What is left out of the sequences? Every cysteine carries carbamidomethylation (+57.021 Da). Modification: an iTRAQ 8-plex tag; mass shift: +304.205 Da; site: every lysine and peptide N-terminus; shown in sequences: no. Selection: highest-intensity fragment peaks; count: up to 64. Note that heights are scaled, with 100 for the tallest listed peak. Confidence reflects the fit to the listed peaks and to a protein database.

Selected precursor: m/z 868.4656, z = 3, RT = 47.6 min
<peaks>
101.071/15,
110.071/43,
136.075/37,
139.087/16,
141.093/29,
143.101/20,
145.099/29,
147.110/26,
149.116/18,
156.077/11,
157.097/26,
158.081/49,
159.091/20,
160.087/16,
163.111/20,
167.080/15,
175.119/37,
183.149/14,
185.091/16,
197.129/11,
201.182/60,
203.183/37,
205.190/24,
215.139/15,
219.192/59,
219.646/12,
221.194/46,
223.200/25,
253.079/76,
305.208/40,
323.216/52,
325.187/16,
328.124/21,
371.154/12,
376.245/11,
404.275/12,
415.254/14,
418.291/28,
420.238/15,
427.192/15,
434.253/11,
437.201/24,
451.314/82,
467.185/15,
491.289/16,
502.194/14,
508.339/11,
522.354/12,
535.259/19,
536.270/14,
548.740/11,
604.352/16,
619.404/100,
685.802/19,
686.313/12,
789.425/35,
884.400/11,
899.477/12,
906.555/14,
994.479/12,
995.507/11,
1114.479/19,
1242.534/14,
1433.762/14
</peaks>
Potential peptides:
1) WMM[+15.9949]DTEQQLTISSLPAK: about even, 60%
2) WM[+15.9949]MDTEQQLTISSLPAK: about even, 40%
Same sequence; the site is what is uncertain.
Protein match: Aminopeptidase (C7M84_014558, A0A423ST31) | Organism: Penaeus vannamei | Observed mass: 2602.375 Da
Peak identities (first sequence):
| m/z | ion |
|---|---|
| 451.314 | y1 +K |
| 522.354 | y2 +A |
| 619.404 | y3 +P |
| 906.555 | y6 +SSL |
| 491.289 | b1 +W |
| 884.400 | b4 +MM[+15.9949]D |
| 1114.479 | b6 +TE |
| 1242.534 | b7 +Q |
| 101.071 | imm(Q) |
| 159.091 | imm(W) |

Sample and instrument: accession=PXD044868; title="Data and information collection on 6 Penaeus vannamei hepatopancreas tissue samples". Sample source (organism): Penaeus vannamei. The digestion used trypsin. For these measurements the instrument was Q Exactive HF.